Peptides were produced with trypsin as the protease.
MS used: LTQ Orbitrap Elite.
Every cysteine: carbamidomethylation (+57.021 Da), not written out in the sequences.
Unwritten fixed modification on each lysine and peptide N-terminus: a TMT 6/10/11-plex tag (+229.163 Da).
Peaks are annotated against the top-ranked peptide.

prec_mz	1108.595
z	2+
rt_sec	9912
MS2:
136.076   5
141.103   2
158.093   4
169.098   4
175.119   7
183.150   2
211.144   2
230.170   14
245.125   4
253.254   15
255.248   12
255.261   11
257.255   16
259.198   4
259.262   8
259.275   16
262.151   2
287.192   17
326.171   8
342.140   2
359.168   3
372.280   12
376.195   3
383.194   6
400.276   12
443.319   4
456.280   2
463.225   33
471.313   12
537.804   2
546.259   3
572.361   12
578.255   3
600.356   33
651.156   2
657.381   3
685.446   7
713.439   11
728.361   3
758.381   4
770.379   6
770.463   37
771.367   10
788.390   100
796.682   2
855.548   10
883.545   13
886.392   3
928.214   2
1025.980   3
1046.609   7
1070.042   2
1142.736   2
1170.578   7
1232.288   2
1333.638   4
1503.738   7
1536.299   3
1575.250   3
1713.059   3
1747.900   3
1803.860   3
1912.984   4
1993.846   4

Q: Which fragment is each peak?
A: 136.076: Y immonium; 141.103: int. PA-CO; 158.093: y1-NH3; 169.098: int. PA; 175.119: y1; 183.150: int. PL-CO; 211.144: int. PL; 230.170: cleaved tag; 245.125: y2-NH3; 259.198: a1; 262.151: y2; 287.192: b1; 326.171: int. DPL; 359.168: y3-NH3; 372.280: a2; 376.195: y3; 383.194: int. PAVD; 400.276: b2; 443.319: a3; 463.225: y4; 471.313: b3; 572.361: a4; 578.255: y5; 600.356: b4; 685.446: a5; 713.439: b5; 770.379: y7-H2O; 770.463: b6; 771.367: y7-NH3; 788.390: y7; 855.548: a7; 883.545: b7; 886.392: y8-NH3; 1046.609: b8; 1170.578: y11; 1333.638: y12; 1503.738: y14

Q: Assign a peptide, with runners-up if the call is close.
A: GIAELGIYPAVDPLDSNSR [0.99]